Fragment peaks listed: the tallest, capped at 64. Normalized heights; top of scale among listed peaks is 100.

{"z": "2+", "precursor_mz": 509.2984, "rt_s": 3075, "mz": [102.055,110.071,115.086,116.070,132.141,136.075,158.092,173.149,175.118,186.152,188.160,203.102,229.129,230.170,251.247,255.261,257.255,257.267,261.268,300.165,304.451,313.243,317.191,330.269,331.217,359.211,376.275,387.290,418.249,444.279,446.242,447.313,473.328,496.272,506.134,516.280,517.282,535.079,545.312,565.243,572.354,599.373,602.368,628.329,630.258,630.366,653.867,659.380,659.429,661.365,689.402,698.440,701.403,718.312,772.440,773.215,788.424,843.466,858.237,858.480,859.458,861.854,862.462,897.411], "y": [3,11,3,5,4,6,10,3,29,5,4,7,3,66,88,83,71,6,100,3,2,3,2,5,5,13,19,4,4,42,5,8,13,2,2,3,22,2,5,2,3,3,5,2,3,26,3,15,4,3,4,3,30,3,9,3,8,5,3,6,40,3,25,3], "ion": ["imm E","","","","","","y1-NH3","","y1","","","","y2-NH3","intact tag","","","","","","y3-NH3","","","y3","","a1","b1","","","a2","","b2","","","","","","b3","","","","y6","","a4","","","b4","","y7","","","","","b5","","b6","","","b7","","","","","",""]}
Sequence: (tmt)-ESALAAAR - almost certain
Monoisotopic mass: 1016.5817 Da; Bonds covered: 7 of 7; From protein: eIF4G (A0A140D2S1); Residues: 1261-1268; Stretches of unproven order: none

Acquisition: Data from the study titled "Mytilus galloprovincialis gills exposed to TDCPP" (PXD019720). The sample analysed here came from Mytilus galloprovincialis. The sample: run type: fraction series; material: gills; mixed conditions: control, solvent control (acetone) and TDCPP 10 µg/L at 7 and 28 days; extract: high pH reversed-phase peptide fraction; fraction: fraction 3. The enzyme used for digestion was trypsin. Run on LTQ Orbitrap Elite.